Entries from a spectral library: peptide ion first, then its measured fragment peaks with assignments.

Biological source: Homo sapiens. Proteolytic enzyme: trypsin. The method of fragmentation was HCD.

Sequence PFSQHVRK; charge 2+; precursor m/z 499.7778
- 102.055 | 31
- 110.071 | 54 immonium H
- 120.081 | 129 immonium F
- 129.102 | 51 y1-H2O
- 137.116 | 53
- 155.127 | 44
- 175.119 | 65
- 203.102 | 35
- 217.133 | 782 a2
- 245.128 | 230 b2
- 274.186 | 41
- 282.179 | 104
- 303.213 | 102 y2
- 332.159 | 82 b3
- 353.156 | 48 SQH internal
- 368.713 | 32 y6-H2O++
- 377.718 | 146 y6++
- 387.205 | 41
- 402.281 | 113 y3
- 411.245 | 74
- 426.726 | 67 b7++
- 435.731 | 146
- 442.248 | 43 y7-H2O++
- 451.252 | 224 y7++
- 477.935 | 52
- 490.773 | 69 p-H2O++
- 522.314 | 36 y4-NH3
- 539.341 | 280 y4
- 597.277 | 44 b5
- 608.324 | 57
- 626.335 | 316
- 667.398 | 163 y5
- 736.423 | 36 y6-H2O
- 737.404 | 114 y6-NH3
- 754.430 | 999 y6
- 773.404 | 183
- 870.457 | 55
- 883.486 | 40 y7-H2O
- 884.475 | 62 y7-NH3
- 901.497 | 549 y7
Estimated confidence: almost certain, 99%

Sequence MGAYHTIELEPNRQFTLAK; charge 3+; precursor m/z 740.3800
- 104.053 | 259 immonium M
- 110.071 | 539 immonium H
- 120.081 | 596 immonium F
- 129.102 | 516 y1-H2O
- 130.086 | 486 y1-NH3
- 136.075 | 999 immonium Y
- 147.112 | 541 y1
- 165.102 | 120
- 181.096 | 128
- 185.127 | 133 LA internal
- 187.144 | 146 TI-CO internal
- 189.069 | 278 b2
- 215.138 | 132 TI internal
- 218.149 | 398 y2
- 239.113 | 146 HT internal
- 260.106 | 478 b3
- 301.129 | 195 YH internal
- 395.174 | 136
- 532.233 | 206 a5
- 537.806 | 266 y9++
- 560.227 | 209 b5
- 593.989 | 139
- 599.659 | 161
- 643.318 | 341
- 661.274 | 175 b6
- 723.378 | 120
- 734.375 | 178 p-H2O+++
- 756.343 | 119 b7-H2O
- 779.932 | 159 y13++
- 830.455 | 484 y14++
- 889.978 | 151 y15-H2O++
- 894.425 | 124 b15++
- 898.983 | 346 y15++
- 903.396 | 127 b8
- 935.947 | 246 b16-H2O++
- 944.950 | 231 b16++
- 986.500 | 123
- 1016.485 | 140 b9
- 1074.604 | 356 y9
- 1145.525 | 139 b10
Estimated confidence: almost certain, 99%